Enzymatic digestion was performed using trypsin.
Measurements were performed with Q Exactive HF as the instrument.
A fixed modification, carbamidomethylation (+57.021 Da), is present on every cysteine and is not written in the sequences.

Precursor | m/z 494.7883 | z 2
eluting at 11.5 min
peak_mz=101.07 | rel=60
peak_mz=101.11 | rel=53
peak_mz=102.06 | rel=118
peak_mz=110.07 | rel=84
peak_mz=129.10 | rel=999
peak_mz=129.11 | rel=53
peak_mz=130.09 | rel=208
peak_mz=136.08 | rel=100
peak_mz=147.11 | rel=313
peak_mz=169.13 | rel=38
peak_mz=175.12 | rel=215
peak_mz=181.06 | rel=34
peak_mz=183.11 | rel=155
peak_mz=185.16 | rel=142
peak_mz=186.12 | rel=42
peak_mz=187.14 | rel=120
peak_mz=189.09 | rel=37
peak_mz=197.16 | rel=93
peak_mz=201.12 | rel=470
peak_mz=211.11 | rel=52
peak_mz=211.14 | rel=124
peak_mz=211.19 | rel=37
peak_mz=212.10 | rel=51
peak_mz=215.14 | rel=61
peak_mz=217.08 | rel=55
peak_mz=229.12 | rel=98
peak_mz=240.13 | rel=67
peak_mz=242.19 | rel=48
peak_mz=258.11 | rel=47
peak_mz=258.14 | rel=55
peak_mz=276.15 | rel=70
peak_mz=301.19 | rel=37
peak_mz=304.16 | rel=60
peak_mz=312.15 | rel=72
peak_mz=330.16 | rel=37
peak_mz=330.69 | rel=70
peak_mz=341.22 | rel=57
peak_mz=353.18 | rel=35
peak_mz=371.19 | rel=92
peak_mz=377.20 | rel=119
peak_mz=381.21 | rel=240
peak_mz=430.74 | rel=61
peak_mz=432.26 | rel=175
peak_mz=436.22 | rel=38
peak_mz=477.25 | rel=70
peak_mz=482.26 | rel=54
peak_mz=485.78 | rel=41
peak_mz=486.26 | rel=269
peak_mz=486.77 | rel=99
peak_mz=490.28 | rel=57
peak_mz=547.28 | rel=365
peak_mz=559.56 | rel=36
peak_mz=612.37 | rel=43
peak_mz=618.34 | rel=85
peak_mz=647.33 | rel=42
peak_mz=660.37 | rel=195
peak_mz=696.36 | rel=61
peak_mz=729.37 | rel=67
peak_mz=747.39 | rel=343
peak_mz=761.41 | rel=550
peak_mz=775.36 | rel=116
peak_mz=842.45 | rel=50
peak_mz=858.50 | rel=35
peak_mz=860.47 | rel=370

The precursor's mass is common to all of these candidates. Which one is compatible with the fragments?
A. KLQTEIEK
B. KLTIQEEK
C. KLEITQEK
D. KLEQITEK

D, KLEQITEK. Counting the matched b and y ions gives 7 for A, 7 for B, 8 for C and 11 for D.

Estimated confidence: very high
Explained peaks:
* 101.07 = Imm-Q
* 101.11 = a1+
* 102.06 = Imm-E
* 129.10 = y1-H2O+
* 130.09 = y1-NH3+
* 147.11 = y1+
* 242.19 = b2+
* 258.14 = y2-H2O+
* 276.15 = y2+
* 353.18 = int(LEQ-H2O)
* 371.19 = int(LEQ)
* 377.20 = y3+
* 430.74 = y7++
* 482.26 = b4-NH3+
* 485.78 = precursor-H2O++
* 490.28 = y4+
* 612.37 = b5+
* 618.34 = y5+
* 729.37 = y6-H2O+
* 747.39 = y6+
* 842.45 = b7+
* 860.47 = y7+
Probably mixed in: EVTLDKER, 2+, precursor 495.27. Ions: y1+ 175.12, b2+ 229.12, y2+ 304.16, b3+ 330.16, y3+ 432.26, y4+ 547.28, y5+ 660.37, y6+ 761.41